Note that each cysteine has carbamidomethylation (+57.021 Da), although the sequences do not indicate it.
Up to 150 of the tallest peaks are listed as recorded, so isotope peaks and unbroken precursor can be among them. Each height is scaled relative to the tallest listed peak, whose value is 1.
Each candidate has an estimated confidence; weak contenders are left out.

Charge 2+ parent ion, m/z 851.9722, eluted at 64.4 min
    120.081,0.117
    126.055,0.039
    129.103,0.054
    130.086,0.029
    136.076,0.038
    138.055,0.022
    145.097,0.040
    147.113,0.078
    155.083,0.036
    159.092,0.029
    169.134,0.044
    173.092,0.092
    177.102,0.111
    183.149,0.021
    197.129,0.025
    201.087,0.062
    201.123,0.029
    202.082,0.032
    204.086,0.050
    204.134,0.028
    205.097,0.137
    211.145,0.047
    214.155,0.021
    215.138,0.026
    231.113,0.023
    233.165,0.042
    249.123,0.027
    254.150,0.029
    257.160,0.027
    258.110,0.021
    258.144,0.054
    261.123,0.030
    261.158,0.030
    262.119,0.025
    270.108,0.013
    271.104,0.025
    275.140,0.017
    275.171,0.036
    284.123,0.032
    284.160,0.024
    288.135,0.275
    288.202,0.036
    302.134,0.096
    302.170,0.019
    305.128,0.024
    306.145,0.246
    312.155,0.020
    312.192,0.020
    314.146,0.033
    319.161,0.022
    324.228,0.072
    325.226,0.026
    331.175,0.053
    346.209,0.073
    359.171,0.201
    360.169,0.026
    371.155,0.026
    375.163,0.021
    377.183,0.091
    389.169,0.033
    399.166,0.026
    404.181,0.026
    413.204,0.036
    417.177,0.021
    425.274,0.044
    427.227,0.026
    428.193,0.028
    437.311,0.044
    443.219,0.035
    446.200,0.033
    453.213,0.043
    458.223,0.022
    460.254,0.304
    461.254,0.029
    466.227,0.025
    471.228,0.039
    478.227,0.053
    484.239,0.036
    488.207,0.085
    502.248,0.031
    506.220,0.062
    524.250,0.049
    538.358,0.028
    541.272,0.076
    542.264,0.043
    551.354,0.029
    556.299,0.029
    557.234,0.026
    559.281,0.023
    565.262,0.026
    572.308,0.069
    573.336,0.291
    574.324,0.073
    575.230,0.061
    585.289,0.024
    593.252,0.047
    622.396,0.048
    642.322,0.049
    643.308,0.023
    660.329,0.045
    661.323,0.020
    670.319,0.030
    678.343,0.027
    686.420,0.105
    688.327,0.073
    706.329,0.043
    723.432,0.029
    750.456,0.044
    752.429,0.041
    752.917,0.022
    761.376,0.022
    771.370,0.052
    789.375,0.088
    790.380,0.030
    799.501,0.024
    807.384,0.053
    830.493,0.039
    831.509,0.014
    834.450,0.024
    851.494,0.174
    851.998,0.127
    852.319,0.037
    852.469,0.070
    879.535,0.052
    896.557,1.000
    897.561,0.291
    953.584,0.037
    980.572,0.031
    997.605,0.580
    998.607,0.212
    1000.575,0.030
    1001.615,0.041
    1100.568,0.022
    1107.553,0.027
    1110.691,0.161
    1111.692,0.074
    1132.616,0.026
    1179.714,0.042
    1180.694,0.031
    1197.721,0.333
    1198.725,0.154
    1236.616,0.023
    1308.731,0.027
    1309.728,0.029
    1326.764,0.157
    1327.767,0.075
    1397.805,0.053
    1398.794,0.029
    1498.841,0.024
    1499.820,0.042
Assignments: 120.081 = immonium F, 129.103 = y1-H2O, 130.086 = y1-NH3, 145.097 = int. TA-CO, 147.113 = y1, 155.083 = int. TA-H2O, 173.092 = int. TA, 177.102 = a2, 183.149 = int. PL-CO, 197.129 = int. LT-H2O, 201.087 = int. AE, 201.123 = int. SL, 205.097 = b2, 211.145 = int. PL, 215.138 = int. LT, 231.113 = int. FT-H2O, 249.123 = int. FT, 257.160 = y2-H2O, 258.144 = y2-NH3, 275.171 = y2, 284.123 = int. TAE-H2O, 284.160 = int. SLT-H2O, 288.135 = b3-H2O, 302.134 = int. TAE, 302.170 = int. SLT, 306.145 = b3, 312.192 = int. LTP, 314.146 = int. NAQ, 324.228 = int. PLI, 346.209 = y3, 359.171 = b4-H2O, 377.183 = b4, 389.169 = int. TAES, 425.274 = int. LTPL, 437.311 = int. PLII, 460.254 = y4, 461.254 = y4 M+1, 478.227 = a5, 506.220 = b5, 551.354 = int. PLIIN, 565.262 = a6, 573.336 = y5, 593.252 = b6, 622.396 = int. PLIINA, 686.420 = y6, 688.327 = b7-H2O, 789.375 = b8-H2O, 790.380 = b8-H2O M+1, 799.501 = y7, 807.384 = b8, 879.535 = y8-NH3, 896.557 = y8, 897.561 = y8 M+1, 980.572 = y9-NH3, 997.605 = y9, 998.607 = y9 M+1, 1110.691 = y10, 1111.692 = y10 M+1, 1179.714 = y11-H2O, 1180.694 = y11-NH3, 1197.721 = y11, 1198.725 = y11 M+1, 1309.728 = y12-NH3, 1326.764 = y12, 1327.767 = y12 M+1, 1397.805 = y13, 1498.841 = y14
Candidate sequences:
#1 GFTAESLTPLIINAQK (99%)
Modified residues: none
Molecular formula: C77H127N19O24
Bonds covered: 14 of 15
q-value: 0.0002

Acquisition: The biological source of the sample is Psylliodes chrysocephalus. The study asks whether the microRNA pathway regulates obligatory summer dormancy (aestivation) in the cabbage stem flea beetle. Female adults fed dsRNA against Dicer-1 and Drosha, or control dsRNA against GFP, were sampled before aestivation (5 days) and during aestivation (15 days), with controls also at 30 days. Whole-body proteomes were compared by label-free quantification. Sample conditions: material: whole body, adult females (pool of 4). Protein digestion was performed with trypsin. Peptides were fragmented with HCD and the spectra were recorded on Q Exactive.